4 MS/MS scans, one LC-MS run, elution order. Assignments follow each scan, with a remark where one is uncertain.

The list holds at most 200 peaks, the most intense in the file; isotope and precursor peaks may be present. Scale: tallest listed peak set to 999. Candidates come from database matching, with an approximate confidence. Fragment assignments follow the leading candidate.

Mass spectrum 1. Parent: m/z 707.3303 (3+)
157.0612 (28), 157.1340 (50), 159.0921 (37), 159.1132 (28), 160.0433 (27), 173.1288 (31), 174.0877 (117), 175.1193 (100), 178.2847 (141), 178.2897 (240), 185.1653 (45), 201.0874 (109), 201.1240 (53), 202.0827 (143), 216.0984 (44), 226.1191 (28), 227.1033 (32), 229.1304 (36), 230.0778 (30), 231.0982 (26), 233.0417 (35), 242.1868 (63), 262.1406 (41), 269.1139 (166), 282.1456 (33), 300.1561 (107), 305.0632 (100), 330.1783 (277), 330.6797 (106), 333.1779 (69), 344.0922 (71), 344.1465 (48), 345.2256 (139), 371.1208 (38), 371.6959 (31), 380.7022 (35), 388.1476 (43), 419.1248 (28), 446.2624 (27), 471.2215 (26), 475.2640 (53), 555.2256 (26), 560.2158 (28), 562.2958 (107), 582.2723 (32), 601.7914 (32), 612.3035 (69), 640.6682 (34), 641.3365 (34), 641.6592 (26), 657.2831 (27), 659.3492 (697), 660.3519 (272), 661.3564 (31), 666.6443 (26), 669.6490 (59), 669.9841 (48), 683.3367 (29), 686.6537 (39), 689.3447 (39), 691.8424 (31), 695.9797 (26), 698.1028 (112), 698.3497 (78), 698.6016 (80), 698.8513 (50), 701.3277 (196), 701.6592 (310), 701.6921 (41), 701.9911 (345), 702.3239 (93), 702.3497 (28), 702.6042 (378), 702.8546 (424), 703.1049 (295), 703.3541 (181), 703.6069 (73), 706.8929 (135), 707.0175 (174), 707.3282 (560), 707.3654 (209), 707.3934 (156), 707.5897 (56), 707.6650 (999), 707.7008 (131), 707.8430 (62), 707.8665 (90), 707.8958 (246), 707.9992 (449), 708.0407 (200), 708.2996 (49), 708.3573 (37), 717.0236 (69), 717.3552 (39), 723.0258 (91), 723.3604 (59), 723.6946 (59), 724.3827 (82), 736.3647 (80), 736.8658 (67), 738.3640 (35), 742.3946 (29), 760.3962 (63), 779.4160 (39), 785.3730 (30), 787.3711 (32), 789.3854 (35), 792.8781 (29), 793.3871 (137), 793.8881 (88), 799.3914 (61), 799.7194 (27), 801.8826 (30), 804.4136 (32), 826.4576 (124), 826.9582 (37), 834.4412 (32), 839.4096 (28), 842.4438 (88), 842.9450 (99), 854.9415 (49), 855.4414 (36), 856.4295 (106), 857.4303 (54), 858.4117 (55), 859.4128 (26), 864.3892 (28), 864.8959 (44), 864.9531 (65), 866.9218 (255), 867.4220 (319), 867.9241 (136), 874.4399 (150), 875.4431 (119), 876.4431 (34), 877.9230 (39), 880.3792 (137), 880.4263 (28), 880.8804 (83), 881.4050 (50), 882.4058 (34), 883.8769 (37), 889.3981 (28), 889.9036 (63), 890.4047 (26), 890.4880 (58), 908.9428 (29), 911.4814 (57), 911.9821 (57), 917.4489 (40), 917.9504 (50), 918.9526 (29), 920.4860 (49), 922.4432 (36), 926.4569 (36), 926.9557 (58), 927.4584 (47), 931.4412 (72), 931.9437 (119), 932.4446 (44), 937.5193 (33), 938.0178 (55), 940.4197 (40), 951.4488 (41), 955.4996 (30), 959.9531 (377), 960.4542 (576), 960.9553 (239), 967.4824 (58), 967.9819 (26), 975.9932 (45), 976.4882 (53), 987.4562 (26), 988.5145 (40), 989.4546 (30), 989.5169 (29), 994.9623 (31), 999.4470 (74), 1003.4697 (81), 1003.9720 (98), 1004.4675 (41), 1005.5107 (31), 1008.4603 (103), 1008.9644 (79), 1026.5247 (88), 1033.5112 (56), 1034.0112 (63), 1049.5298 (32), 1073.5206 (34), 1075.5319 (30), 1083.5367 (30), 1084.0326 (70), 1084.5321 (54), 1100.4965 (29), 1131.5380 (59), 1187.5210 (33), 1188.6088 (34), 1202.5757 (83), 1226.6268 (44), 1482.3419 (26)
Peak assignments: 174.09: a(2); 202.08: b(2); 262.14: y(2); 300.16: int IAD; 333.18: y(3); 371.12: b(4)-NH3; 380.70: y(7)-H2O²⁺; 388.15: b(4); 446.26: y(4); 701.33: precursor-H2O³⁺; 701.66: precursor-NH3³⁺; 701.99: precursor-NH3³⁺ isotope; 702.32: precursor-NH3³⁺ 2nd isotope; 707.33: precursor³⁺; 736.36: y(14)²⁺; 736.87: y(14)²⁺ isotope; 760.40: y(7)-H2O; 793.39: y(15)²⁺; 793.89: y(15)²⁺ isotope; 858.41: y(16)-NH3²⁺; 866.92: y(16)²⁺; 867.42: y(16)²⁺ isotope; 867.92: y(16)²⁺ 2nd isotope; 920.49: y(9); 922.44: y(17)-H2O²⁺; 931.44: y(17)²⁺; 931.94: y(17)²⁺ isotope; 932.44: y(17)²⁺ 2nd isotope; 951.45: y(18)-NH3²⁺; 959.95: y(18)²⁺; 960.45: y(18)²⁺ isotope; 960.96: y(18)²⁺ 2nd isotope; 994.96: y(19)-NH3²⁺; 1003.47: y(19)²⁺; 1003.97: y(19)²⁺ isotope; 1004.47: y(19)²⁺ 2nd isotope; 1049.53: y(10)
First choice: NSGEFNGLDHEAAFNAIADK
Confidence: 0.90
Calculated mass: 2118.9607 Da | Precursor neutral mass: 2118.969 Da | Cleavage: one end was not made by the enzyme

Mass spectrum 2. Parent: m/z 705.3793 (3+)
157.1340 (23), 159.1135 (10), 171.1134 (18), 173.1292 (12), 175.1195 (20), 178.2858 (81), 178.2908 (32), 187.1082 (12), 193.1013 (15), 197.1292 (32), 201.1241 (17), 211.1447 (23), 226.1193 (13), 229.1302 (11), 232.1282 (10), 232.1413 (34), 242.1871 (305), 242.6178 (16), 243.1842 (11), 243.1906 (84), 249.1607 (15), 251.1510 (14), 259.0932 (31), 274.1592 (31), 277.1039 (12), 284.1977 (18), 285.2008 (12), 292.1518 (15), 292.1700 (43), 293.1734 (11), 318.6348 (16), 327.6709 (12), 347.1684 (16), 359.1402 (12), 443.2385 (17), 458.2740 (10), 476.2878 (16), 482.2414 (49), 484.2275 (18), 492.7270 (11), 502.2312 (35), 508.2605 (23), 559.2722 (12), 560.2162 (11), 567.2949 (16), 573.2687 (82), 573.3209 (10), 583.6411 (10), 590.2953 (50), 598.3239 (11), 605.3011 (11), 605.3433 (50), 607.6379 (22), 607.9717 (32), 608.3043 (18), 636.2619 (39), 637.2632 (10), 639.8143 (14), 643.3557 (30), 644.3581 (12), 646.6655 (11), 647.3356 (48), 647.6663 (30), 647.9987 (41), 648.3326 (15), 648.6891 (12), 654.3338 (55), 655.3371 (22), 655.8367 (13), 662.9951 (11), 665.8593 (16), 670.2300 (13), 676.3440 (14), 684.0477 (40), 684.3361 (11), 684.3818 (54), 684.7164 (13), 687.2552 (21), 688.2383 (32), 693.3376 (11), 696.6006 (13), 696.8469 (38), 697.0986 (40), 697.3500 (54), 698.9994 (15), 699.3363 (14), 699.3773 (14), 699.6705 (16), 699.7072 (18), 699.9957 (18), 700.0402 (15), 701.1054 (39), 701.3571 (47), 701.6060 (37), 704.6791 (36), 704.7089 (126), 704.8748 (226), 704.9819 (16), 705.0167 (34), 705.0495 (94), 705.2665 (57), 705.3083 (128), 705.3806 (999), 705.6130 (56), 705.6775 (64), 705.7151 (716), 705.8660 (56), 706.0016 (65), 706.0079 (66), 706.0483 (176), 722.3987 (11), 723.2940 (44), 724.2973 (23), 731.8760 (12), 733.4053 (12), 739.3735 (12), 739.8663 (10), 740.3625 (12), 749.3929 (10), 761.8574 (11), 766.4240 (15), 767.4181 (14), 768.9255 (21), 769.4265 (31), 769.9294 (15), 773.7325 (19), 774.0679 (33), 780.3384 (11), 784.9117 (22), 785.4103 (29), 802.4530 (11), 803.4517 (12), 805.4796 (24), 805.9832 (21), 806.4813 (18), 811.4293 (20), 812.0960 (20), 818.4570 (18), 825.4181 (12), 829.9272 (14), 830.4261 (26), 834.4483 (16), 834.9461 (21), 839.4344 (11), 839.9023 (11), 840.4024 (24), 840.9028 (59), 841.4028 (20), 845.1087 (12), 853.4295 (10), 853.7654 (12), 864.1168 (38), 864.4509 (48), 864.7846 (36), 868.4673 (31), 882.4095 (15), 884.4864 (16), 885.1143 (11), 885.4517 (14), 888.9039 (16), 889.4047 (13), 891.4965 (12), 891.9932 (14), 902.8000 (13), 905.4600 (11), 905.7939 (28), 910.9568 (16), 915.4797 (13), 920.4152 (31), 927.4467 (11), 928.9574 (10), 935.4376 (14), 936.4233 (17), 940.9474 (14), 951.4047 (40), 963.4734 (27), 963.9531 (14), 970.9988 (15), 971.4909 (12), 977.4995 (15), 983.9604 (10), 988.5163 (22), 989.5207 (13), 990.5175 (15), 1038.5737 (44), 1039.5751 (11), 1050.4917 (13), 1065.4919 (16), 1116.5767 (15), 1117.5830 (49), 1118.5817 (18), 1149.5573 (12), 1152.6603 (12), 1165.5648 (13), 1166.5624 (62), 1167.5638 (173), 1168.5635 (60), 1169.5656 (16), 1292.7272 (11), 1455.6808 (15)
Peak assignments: 175.12: y(1); 232.14: y(2); 242.62: y(4)²⁺; 292.15: y(5)²⁺; 327.67: y(6)²⁺; 347.17: y(3); 458.27: b(4); 482.24: b(8)²⁺; 484.23: y(4); 567.29: b(10)²⁺; 605.34: b(5); 654.33: y(6); 655.34: y(6) isotope; 684.05: precursor-CH4SO³⁺; 684.38: precursor-CH4SO³⁺ isotope; 684.72: precursor-CH4SO³⁺ 2nd isotope; 699.38: precursor-H2O³⁺; 699.71: precursor-H2O³⁺ isotope; 700.04: precursor-H2O³⁺ 2nd isotope; 705.38: precursor³⁺; 705.72: precursor³⁺ isotope; 766.42: b(14)²⁺; 767.42: y(7); 868.47: y(8); 884.49: b(16)²⁺; 963.47: b(8); 971.00: y(18)-NH3²⁺; 1038.57: y(10); 1039.58: y(10) isotope
First choice: RSTIFPNM(+15.99)IGLTIAVHN(+0.98)GR
Confidence: 0.85
Calculated mass: 2113.1102 Da | Precursor neutral mass: 2113.116 Da

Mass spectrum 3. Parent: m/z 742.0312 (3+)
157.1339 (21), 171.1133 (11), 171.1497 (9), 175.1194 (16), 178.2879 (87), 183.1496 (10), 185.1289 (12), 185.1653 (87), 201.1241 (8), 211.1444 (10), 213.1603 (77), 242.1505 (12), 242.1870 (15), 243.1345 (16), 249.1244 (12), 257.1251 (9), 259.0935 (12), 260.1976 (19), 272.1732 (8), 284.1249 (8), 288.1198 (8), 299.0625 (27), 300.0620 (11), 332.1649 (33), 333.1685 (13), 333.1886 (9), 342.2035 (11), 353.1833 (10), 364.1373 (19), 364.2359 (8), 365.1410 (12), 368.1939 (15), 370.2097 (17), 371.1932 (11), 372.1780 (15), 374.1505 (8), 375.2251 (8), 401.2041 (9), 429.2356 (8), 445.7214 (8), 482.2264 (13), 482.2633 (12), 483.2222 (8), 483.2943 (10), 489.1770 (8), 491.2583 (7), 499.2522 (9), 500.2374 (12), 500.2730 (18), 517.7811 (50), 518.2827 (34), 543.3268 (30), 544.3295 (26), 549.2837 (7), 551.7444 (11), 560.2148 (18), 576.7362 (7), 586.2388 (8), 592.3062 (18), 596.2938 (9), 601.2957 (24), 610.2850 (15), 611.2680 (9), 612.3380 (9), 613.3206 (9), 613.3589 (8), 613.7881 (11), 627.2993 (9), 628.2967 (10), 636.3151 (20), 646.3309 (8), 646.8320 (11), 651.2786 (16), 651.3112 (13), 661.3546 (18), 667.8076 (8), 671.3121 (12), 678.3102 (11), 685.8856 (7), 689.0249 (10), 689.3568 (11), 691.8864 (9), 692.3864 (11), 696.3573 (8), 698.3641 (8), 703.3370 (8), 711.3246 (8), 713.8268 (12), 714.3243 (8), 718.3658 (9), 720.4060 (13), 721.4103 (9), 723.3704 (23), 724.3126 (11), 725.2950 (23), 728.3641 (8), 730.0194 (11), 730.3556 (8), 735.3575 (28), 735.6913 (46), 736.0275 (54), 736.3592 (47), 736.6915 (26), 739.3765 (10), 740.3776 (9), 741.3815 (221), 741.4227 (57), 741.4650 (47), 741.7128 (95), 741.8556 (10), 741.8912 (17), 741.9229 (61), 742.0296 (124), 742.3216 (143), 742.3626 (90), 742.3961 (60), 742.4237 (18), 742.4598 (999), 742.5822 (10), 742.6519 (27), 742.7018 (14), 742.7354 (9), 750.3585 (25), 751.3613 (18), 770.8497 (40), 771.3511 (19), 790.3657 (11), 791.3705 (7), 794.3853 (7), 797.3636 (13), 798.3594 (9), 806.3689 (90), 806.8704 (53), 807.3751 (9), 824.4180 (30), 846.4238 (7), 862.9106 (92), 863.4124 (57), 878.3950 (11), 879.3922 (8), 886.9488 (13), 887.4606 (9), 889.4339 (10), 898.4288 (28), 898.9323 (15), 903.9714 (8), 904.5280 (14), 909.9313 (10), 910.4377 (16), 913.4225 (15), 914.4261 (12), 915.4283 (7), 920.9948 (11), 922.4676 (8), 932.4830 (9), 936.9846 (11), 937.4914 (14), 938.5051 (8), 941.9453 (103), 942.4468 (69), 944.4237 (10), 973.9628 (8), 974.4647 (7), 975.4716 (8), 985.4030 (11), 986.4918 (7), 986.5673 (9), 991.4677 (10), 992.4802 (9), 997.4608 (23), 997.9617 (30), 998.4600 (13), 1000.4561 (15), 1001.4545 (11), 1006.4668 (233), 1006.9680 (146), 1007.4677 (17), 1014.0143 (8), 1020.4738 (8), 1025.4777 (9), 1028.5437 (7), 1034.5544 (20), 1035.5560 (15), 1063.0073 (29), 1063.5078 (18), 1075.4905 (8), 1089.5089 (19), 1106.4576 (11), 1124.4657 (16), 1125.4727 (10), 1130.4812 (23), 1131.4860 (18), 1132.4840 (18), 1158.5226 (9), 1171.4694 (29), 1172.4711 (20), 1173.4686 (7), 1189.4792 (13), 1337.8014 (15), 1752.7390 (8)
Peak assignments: none
First choice: no confident match
Precursor neutral mass: 2223.072 Da

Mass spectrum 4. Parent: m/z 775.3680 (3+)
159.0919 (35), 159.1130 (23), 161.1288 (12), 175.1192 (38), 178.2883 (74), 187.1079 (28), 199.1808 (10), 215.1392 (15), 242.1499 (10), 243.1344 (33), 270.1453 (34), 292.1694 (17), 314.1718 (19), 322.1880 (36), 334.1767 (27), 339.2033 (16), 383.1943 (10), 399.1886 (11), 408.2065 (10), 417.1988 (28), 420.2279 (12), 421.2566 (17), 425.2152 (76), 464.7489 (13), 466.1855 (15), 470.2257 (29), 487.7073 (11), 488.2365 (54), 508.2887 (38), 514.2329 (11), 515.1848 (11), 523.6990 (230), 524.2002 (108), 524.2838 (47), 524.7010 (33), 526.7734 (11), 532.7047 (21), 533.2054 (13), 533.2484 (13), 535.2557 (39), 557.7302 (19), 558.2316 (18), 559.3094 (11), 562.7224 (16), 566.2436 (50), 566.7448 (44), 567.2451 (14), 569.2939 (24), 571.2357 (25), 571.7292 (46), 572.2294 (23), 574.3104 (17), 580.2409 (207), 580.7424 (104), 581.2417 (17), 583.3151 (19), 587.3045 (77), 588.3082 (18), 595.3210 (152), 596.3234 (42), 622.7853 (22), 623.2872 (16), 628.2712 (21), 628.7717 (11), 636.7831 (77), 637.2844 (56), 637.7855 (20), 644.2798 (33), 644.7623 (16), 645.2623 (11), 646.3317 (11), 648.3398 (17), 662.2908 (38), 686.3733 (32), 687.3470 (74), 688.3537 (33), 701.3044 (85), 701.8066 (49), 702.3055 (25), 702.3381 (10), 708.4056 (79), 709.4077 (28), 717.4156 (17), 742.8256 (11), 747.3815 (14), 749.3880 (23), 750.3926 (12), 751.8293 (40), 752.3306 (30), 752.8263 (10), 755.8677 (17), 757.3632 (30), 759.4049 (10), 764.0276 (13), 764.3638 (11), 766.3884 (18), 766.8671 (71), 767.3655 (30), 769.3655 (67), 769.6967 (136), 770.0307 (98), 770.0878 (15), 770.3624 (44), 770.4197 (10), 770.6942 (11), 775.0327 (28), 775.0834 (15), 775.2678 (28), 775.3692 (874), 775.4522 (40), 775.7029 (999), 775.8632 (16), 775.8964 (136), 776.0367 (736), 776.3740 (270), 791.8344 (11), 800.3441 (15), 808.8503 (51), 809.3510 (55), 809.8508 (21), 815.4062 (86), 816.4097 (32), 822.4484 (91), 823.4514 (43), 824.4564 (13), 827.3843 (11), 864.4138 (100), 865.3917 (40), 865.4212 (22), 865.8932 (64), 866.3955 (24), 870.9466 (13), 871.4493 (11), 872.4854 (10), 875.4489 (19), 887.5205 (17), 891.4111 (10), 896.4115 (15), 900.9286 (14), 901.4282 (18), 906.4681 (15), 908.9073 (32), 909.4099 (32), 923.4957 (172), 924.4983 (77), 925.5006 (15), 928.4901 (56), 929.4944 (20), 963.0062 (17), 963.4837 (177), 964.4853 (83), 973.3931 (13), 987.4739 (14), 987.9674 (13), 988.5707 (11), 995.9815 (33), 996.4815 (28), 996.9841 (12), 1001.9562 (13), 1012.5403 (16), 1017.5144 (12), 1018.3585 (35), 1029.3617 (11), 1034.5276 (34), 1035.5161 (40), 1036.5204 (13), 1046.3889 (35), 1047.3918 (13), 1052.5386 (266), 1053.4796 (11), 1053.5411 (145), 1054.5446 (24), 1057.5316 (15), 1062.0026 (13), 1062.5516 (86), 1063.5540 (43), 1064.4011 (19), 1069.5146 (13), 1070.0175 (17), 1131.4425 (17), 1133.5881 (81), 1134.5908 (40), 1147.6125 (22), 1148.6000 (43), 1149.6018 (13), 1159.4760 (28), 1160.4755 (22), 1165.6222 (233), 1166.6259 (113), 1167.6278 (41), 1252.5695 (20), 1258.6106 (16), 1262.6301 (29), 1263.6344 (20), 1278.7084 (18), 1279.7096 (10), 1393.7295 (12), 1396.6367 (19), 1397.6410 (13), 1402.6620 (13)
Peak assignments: 159.09: Imm-W; 159.11: int SV-CO; 175.12: y(1); 187.11: int SV; 215.14: int IE-CO; 243.13: int IE; 322.19: y(2); 334.18: int SVF; 421.26: y(3); 466.19: b(7)²⁺; 508.29: y(4); 515.18: b(8)-NH3²⁺; 523.70: b(8)²⁺; 524.20: b(8)²⁺ isotope; 524.70: b(8)²⁺ 2nd isotope; 526.77: y(9)²⁺; 567.25: b(5)-CH4SO; 571.24: b(9)-H2O²⁺; 571.73: b(9)-NH3²⁺; 572.23: b(9)-NH3²⁺ isotope; 574.31: y(10)-H2O²⁺; 580.24: b(9)²⁺; 580.74: b(9)²⁺ isotope; 581.24: b(9)²⁺ 2nd isotope; 583.32: y(10)²⁺; 595.32: y(5); 596.32: y(5) isotope; 628.27: b(10)-NH3²⁺; 628.77: b(10)-NH3²⁺ isotope; 636.78: b(10)²⁺; 637.28: b(10)²⁺ isotope; 637.79: b(10)²⁺ 2nd isotope; 701.30: b(11)²⁺; 701.81: b(11)²⁺ isotope; 702.31: b(11)²⁺ 2nd isotope; 708.41: y(6); 709.41: y(6) isotope; 742.83: b(12)-H2O²⁺; 751.83: b(12)²⁺; 752.33: b(12)²⁺ isotope; 752.83: b(12)²⁺ 2nd isotope; 769.37: precursor-H2O³⁺; 769.70: precursor-NH3³⁺; 770.03: precursor-NH3³⁺ isotope; 770.36: precursor-NH3³⁺ 2nd isotope; 770.69: precursor-NH3³⁺ 3rd isotope; 775.37: precursor³⁺; 775.70: precursor³⁺ isotope; 776.04: precursor³⁺ 2nd isotope; 776.37: precursor³⁺ 3rd isotope; 800.34: b(13)-NH3²⁺; 808.85: b(13)²⁺; 809.35: b(13)²⁺ isotope; 809.85: b(13)²⁺ 2nd isotope; 822.45: y(7); 823.45: y(7) isotope; 824.46: y(7) 2nd isotope; 865.39: b(14)²⁺; 865.89: b(14)²⁺ isotope; 866.40: b(14)²⁺ 2nd isotope; 906.47: y(8)-NH3; 908.91: b(15)²⁺; 909.41: b(15)²⁺ isotope; 923.50: y(8); 924.50: y(8) isotope; 925.50: y(8) 2nd isotope; 1001.96: b(17)²⁺; 1029.36: b(8)-NH3; 1034.53: y(9)-H2O; 1035.52: y(9)-NH3; 1036.52: y(9)-NH3 isotope; 1046.39: b(8); 1047.39: b(8) isotope; 1052.54: y(9); 1053.54: y(9) isotope; 1054.54: y(9) 2nd isotope; 1147.61: y(10)-H2O; 1148.60: y(10)-NH3; 1149.60: y(10)-NH3 isotope; 1159.48: b(9); 1160.48: b(9) isotope; 1165.62: y(10); 1166.63: y(10) isotope; 1167.63: y(10) 2nd isotope; 1278.71: y(11); 1279.71: y(11) isotope; 1393.73: y(12)
First choice: M(+15.99)KD(-18.01)EEWNDIIETNLSSVFR
Confidence: 0.35
Close rivals: M(+15.99)KDEE(-18.01)WNDIIETNLSSVFR 0.20; M(+15.99)KDE(-18.01)EWNDIIETNLSSVFR 0.20; M(+15.99)KDEEWND(-18.01)IIETNLSSVFR 0.05
Precursor neutral mass: 2323.082 Da

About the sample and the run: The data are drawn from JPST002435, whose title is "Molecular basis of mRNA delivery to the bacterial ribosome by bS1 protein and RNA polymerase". Sample species: Escherichia coli. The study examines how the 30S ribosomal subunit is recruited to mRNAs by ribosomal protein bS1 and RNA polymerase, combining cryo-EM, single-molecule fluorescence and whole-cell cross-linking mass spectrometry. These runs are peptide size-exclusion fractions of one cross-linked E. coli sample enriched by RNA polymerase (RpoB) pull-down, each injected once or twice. Conditions of this sample: fraction: peptide SEC fraction 9. Digestion of the proteins employed trypsin. MS2 spectra: HCD, acquired on Orbitrap Fusion Lumos.